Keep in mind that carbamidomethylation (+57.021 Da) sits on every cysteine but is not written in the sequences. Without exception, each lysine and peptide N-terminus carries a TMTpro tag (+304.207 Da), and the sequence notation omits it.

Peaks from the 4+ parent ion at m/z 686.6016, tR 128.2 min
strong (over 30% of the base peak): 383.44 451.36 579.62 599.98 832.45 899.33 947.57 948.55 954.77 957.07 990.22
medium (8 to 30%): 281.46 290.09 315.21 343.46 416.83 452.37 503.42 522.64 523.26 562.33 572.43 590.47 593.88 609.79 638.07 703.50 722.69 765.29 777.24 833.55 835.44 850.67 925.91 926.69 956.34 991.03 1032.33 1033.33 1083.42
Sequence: VVSIEDPFDQDDWGAWQK (prob. 99%)
Modifications: only the fixed ones; Mass error: -0.5 ppm; Matched intensity: 67%; From protein: Alpha-enolase (Eno1, P17182); Protein positions: 289-306; Measured neutral mass: 2742.377 Da
Peak labels: 899.33 is y_12^2+ | 990.22 is b_15^2+ | 451.36 is y_1 | 947.57 is b_6 | 383.44 is y_3^2+ | 832.45 is b_5 | 948.55 is b_6 isotope | 954.77 is b_14^2+ | 833.55 is b_5 isotope | 703.50 is b_4 | 850.67 is y_11^2+ | 590.47 is b_3 | 1083.42 is b_16^2+ | 503.42 is b_2 | 572.43 is b_3-18 | 777.24 is y_10^2+ | 562.33 is a_3 or y_2-17 | 416.83 is b_5^2+ | 452.37 is y_1 isotope | 956.34 is y_13^2+ | 925.91 is b_13^2+

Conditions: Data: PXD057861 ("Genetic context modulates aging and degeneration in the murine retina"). Source organism: Mus musculus. Recorded for this sample: material: retina; mixed conditions: nine mouse strains at 4, 12 and 18 months, both sexes, plus pooled carrier channel. Cleaved with trypsin. Recorded with CID fragmentation (instrument: Orbitrap Eclipse). Fragments were measured at unit resolution, so match them within 0.5 m/z.